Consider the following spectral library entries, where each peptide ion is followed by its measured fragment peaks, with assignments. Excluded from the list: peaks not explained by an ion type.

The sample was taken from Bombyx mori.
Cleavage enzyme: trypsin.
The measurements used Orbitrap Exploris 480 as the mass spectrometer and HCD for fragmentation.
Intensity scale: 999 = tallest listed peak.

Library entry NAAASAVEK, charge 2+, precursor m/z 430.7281
102.06 90 immonium E
115.09 102 AA-CO internal
129.10 331 y1-H2O
130.09 152 y1-NH3
143.08 112 AA internal
147.11 289 y1
158.09 999 a2
169.06 75 b2-NH3
186.09 515 b2
240.10 120 b3-NH3
257.12 129 b3
258.15 231 y2-H2O
276.16 245 y2
301.15 139 AAAS internal
375.23 161 y3
446.26 177 y4
533.30 305 y5
604.33 531 y6
675.37 625 y7
746.41 106 y8
Confidence in the match: 0.99

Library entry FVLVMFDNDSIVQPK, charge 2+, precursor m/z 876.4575
185.17 182 VL-CO internal
213.16 202 VL internal
219.15 609 a2
244.17 428 y2
247.14 999 b2
354.22 140 y3-H2O
355.20 165 y3-NH3
360.23 619 b3
372.23 120 y3
378.19 75 VMF internal
431.30 86 a4
459.30 144 b4
471.30 136 y4
671.41 99 y6
900.48 102 y8
1015.51 220 y9
1162.58 372 y10
1293.62 464 y11
1392.69 161 y12
1505.77 76 y13
Confidence in the match: 0.99